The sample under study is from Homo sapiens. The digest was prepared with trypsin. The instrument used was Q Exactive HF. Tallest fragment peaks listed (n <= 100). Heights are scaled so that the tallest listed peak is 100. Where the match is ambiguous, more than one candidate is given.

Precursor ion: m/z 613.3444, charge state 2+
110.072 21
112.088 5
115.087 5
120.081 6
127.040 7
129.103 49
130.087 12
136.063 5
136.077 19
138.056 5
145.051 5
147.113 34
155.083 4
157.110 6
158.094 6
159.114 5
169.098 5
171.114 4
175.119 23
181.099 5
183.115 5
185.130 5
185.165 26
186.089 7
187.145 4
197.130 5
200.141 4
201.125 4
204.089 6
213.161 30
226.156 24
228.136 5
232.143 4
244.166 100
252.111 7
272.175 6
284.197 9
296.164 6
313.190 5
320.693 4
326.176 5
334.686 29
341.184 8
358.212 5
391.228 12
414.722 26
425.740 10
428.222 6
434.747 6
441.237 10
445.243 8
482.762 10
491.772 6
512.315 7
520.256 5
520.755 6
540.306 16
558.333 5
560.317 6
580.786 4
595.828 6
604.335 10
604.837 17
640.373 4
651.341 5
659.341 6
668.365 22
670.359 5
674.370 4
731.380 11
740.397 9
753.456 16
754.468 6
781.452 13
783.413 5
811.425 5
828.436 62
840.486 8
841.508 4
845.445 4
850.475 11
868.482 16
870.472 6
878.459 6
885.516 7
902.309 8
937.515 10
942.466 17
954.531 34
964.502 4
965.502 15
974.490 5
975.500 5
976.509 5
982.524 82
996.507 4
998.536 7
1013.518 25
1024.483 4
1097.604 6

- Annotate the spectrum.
  110.072 H immonium; 112.088 R-NH3 immonium; 120.081 F immonium; 129.103 y1-H2O; 130.087 y1-NH3; 147.113 y1; 183.115 int(LS-H2O); 200.141 int(VQ-CO); 201.125 int(LS); 226.156 y2-H2O; 228.136 int(VQ); 244.166 y2; 326.176 b5-NH3++; 334.686 b5++; 341.184 y3-NH3; 358.212 y3; 391.228 b6++; 425.740 b7-H2O++; 434.747 b7++; 441.237 b3; 445.243 y4; 482.762 b8-H2O++; 491.772 b8++; 512.315 a4; 540.306 b4; 558.333 y5; 604.335 precursor-H2O++; 604.837 precursor-NH3++; 640.373 a5; 651.341 b5-NH3; 668.365 b5; 753.456 a6; 781.452 b6; 840.486 a7; 850.475 b7-H2O; 868.482 b7; 954.531 a8; 965.502 b8-NH3; 982.524 b8

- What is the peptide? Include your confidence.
    RFHVQLSNPK [secure]

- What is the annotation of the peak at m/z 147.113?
  The peak at m/z 147.113 is assigned to y1, which represents the last residue (K), charge 1+.

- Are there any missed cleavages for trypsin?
  The count is 1, after R1.

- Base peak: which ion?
  The annotation at m/z 244.166 is y2, which stands for the last 2 residues (PK), charge 1+.